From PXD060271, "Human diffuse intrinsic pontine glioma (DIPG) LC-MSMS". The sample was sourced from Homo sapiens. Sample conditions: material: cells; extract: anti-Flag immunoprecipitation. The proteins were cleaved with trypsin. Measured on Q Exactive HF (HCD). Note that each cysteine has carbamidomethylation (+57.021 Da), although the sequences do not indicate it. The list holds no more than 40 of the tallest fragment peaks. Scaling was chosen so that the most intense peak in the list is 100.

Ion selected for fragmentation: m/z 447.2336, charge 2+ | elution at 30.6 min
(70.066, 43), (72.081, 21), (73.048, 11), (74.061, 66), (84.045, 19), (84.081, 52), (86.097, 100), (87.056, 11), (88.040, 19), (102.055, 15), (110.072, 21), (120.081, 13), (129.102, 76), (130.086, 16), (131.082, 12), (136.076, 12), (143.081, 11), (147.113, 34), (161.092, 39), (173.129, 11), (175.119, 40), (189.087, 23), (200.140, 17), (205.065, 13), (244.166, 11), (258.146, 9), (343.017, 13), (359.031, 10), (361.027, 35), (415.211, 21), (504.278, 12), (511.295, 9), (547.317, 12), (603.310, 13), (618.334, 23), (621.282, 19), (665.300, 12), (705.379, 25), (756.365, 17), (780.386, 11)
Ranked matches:
* TSSASALEK - 99%
Modified residues: none | Molecular formula: C36H64N10O16 | Calculated mass: 892.4502 Da | Matched intensity: 51% | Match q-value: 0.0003 | Observed mass: 892.453 Da | Residues whose order the peaks leave open: T1-S2, S3-A4, S5-E8
Explained peaks:
| m/z | ion |
|---|---|
| 147.113 | y1+ |
| 547.317 | y5+ |
| 705.379 | y7+ |
| 189.087 | b2+ |
| 129.102 | y1-H2O+ |
| 130.086 | y1-NH3+ |
| 258.146 | y2-H2O+ |
| 74.061 | a1+ |
| 161.092 | a2+ |
| 84.045 | Imm-E-H2O |
| 84.081 | Imm-K-NH3 |
| 86.097 | Imm-L/I |
| 102.055 | Imm-E |